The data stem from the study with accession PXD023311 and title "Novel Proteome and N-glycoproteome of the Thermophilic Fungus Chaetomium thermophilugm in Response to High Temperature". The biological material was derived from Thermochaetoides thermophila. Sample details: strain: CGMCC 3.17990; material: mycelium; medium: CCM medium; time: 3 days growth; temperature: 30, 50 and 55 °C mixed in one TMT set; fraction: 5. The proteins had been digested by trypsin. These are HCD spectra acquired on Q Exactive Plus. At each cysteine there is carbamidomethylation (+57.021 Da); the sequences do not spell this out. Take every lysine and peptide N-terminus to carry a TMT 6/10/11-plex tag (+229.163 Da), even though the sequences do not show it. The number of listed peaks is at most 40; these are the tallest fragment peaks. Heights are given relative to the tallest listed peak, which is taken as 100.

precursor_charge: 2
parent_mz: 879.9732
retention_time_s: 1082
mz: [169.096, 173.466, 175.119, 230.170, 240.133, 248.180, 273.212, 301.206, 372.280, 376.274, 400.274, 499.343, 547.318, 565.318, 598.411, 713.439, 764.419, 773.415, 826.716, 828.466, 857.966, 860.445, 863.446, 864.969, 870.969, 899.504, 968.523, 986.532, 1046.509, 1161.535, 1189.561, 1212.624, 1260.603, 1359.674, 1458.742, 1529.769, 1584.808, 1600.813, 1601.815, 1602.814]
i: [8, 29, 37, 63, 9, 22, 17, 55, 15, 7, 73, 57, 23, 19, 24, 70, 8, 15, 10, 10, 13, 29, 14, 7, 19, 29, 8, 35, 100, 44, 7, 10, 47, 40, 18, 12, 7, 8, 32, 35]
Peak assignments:
mz,ion
1046.509,y10
400.274,b2
713.439,b5
230.170,whole tag
499.343,b3
301.206,b1
1260.603,y12
1161.535,y11
1359.674,y13
175.119,y1
986.532,b8
899.504,b7
860.445,y8
598.411,b4
547.318,y5
870.969,prec-H2O^2
1458.742,y14
273.212,a1
372.280,a2
773.415,y7
1212.624,b10
968.523,b8-H2O
What it could be:
- AVVVN(+0.98)GESPESATLR (99%)
Modified residues: deamidation on N5
Theoretical neutral mass: 1757.9362 Da
Precursor mass error: -2.5 ppm
Matched intensity: 76%
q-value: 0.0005
From protein: Uncharacterized protein (CTHT_0004720, G0RXY4)
Precursor neutral mass: 1757.932 Da
Order not shown by the fragments: G6-E7, P9-E10, S11-L14